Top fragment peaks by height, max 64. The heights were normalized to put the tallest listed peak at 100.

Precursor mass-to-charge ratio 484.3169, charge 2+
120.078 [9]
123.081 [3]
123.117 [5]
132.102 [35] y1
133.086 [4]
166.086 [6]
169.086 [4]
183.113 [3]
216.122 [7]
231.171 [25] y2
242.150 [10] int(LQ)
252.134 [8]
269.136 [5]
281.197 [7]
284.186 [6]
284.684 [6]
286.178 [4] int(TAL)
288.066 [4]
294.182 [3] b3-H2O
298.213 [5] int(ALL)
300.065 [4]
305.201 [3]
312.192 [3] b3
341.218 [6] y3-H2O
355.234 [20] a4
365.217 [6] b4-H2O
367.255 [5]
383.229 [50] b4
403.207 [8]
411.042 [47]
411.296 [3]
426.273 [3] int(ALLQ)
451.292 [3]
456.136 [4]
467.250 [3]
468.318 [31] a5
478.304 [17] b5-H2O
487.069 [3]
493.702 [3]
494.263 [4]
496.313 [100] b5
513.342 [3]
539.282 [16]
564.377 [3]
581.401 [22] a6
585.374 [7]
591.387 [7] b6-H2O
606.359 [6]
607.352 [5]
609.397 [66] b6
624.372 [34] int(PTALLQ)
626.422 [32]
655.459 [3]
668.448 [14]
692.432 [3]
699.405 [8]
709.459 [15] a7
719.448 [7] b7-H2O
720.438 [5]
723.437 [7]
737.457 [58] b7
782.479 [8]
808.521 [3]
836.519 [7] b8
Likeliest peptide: LPTALLQVL (prob. 98%)
Calculated monoisotopic mass: 966.6114 Da
Matched intensity: 65%
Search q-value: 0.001
Precursor neutral mass: 966.619 Da
Residues the ladder does not order: L1-T3

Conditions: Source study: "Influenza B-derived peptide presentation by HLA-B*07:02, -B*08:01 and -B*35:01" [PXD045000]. organism=Homo sapiens. Recorded for this sample: strain: C1R.B*35:01; material: B-lymphoblastoid cells; genotype: transfected with HLA-B*35:01; treatment: uninfected; extract: HLA class I peptides immunopurified with W6/32 antibody; fraction: pool 6. These peptides were analyzed without prior protease digestion. Measured on Q Exactive.